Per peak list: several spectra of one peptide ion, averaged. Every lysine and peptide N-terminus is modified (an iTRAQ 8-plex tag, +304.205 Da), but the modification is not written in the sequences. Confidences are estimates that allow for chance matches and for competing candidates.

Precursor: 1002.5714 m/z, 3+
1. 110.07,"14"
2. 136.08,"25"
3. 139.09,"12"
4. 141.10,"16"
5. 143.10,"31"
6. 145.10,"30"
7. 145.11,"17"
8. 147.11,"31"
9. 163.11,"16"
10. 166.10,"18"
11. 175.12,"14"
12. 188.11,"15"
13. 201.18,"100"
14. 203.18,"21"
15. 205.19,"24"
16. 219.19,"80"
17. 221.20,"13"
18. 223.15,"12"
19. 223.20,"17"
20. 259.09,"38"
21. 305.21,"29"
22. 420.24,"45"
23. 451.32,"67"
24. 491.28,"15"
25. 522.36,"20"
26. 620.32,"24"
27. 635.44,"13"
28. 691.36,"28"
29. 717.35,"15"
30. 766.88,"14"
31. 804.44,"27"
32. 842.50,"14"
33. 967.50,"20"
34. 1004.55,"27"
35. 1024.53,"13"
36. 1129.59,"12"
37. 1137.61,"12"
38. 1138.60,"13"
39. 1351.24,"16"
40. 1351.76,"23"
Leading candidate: DAEALYGLLKEEMGEILAK
Probability correct: 99%
Other contenders: none in contention
Modified residues: only the fixed ones
Elemental formula: C114[13C]21H225N30[15N]3O40S
Organism: Escherichia coli
Peaks accounted for: Y immonium = 136.08; whole tag = 305.21; b1 = 420.24; y1 = 451.32; b2 = 491.28; y2 = 522.36; b3 = 620.32; y3 = 635.44; b4 = 691.36; b5 = 804.44; b6 = 967.50; b7 = 1024.53; b15++ = 1129.59; b8 = 1137.61; b8 M+1 = 1138.60

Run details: Sample origin: Escherichia coli. Tandem mass spectra were obtained by HCD.